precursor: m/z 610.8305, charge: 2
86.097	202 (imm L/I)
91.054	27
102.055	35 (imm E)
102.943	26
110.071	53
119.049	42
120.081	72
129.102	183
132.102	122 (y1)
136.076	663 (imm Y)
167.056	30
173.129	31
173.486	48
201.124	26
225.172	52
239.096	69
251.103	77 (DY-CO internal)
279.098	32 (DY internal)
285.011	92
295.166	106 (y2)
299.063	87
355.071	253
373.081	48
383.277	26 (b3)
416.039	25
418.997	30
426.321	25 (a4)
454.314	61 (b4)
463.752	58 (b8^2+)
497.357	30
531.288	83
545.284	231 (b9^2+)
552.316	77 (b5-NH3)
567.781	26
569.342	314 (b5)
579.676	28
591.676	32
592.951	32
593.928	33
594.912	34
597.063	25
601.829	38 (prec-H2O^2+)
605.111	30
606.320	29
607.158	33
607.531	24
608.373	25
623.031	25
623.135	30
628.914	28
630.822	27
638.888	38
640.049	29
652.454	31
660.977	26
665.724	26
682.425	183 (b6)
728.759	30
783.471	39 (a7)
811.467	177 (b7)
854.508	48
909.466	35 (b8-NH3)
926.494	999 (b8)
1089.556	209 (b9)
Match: RILADLEDYL
ID confidence: almost certain
Competing matches: none close
PTMs: none | Formula: C55H89N13O18 | Intensity explained: 65% | Bond coverage: 7 of 9 | Precursor neutral mass: 1219.646 Da

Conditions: Organism: Homo sapiens. Sample details: run type: fraction series; strain: SK-N-MC expressing HLA-A*02:01; material: cells; health: Ewing sarcoma; treatment: interferon gamma; dose: 100 IU/mL; time: 24 h; extract: HLA class I peptides (bb7.2 immunoprecipitation); fraction: 6. Proteolytic digestion was not part of the sample preparation. Spectra from Orbitrap Fusion, fragmentation method HCD.